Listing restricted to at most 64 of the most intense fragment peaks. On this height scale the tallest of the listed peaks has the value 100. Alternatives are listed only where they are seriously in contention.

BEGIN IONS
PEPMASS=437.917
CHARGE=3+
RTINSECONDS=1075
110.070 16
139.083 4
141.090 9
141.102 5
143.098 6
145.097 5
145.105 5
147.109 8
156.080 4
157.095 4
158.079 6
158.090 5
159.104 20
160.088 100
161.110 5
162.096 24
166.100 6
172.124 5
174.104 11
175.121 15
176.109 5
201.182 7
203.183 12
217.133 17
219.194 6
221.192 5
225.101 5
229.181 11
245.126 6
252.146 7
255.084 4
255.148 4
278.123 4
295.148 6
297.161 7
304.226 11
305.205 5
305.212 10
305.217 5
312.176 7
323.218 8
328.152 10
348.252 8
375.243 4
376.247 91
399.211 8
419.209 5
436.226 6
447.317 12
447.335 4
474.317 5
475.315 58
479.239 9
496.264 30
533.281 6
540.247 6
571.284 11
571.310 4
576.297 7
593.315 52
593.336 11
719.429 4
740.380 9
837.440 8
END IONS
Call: (itraq8)-AVPFPPSHR
ID confidence: 99%
Modified residues: an iTRAQ 8-plex tag on the N-terminus
Theoretical neutral mass: 1310.7402 Da
Protein match: Protein phosphatase 3 catalytic subunit alpha (Ppp3ca, P63328)
Residues: 20-28
Observed mass: 1310.729 Da
Stretches of unproven order: none
Annotation:
- Imm-H, 110.070
- y1-17, 158.090
- y1, 175.121
- internal PF-28, 217.133
- internal PF, 245.126
- y2-17, 295.148
- y5^2, 297.161
- tag ion, 305.212
- y2, 312.176
- a1, 348.252
- b1, 376.247
- y3, 399.211
- a2, 447.317
- b2, 475.315
- y4-17, 479.239
- y4, 496.264
- y5-17, 576.297
- y5, 593.315
- b4, 719.429
- y6, 740.380
- y7, 837.440

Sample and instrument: Sample origin: Mus musculus. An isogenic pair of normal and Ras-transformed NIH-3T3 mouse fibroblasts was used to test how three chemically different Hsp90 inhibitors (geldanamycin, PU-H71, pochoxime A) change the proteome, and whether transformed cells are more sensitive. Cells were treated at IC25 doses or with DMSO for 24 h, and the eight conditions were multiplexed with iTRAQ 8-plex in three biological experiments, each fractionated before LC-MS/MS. The digesting enzyme was trypsin. The experiment used TripleTOF 5600 as its mass spectrometer.